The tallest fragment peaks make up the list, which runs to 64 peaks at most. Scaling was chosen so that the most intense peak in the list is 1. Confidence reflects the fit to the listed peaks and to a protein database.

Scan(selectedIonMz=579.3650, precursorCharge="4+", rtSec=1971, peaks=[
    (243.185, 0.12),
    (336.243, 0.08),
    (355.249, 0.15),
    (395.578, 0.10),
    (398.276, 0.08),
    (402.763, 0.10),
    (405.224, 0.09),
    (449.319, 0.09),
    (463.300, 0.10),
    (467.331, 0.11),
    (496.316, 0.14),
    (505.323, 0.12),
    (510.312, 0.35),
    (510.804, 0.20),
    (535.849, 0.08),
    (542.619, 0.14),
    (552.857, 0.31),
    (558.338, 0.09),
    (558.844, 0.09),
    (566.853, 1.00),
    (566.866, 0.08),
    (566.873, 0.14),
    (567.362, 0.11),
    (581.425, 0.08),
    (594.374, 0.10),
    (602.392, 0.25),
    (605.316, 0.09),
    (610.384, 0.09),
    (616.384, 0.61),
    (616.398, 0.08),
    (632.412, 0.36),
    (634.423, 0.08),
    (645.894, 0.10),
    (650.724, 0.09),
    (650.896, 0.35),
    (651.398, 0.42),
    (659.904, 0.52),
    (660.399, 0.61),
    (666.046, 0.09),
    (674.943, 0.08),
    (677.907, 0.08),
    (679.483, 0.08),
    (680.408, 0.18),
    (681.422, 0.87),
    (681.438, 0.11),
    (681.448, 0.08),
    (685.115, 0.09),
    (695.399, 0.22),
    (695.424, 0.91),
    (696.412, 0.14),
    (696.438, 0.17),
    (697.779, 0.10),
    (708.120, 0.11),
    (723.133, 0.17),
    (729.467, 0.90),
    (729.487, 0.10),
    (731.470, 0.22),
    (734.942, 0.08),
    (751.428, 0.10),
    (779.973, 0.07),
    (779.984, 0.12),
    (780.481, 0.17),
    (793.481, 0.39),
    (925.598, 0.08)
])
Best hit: RLIPAPRGTGIVSAPVPKKLLM, probability 90%
Elemental formula: C106H188N30O25S | Calculated monoisotopic mass: 2313.4083 Da | Matched intensity: 47% | Organism: Mus musculus | Precursor neutral mass: 2313.431 Da | Order not shown by the fragments: R1-R7, G8-G10, P15-V16, K18-M22
Labelled peaks: 566.853 [b11^2]; 695.424 [b14^2]; 729.467 [y6]; 616.384 [b12^2]; 659.904 [b13^2]; 651.398 [b13-NH3^2]; 793.481 [b16^2]; 632.412 [y5]; 650.896 [b13-H2O^2]; 510.312 [b10^2]; 402.763 [b7^2]; 463.300 [y8^2]; 558.844 [b11-NH3^2 isotope]; 558.338 [b11-NH3^2]; 734.942 [b15-H2O^2]; 925.598 [y8]

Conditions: The sample was sourced from Mus musculus. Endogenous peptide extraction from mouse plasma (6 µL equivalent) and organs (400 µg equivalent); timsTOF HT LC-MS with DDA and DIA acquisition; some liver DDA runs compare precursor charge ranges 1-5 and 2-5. Recorded for this sample: material: liver; extract: endogenous peptide extract. Proteolytic digestion was not part of the sample preparation. Acquisition instrument: timsTOF HT.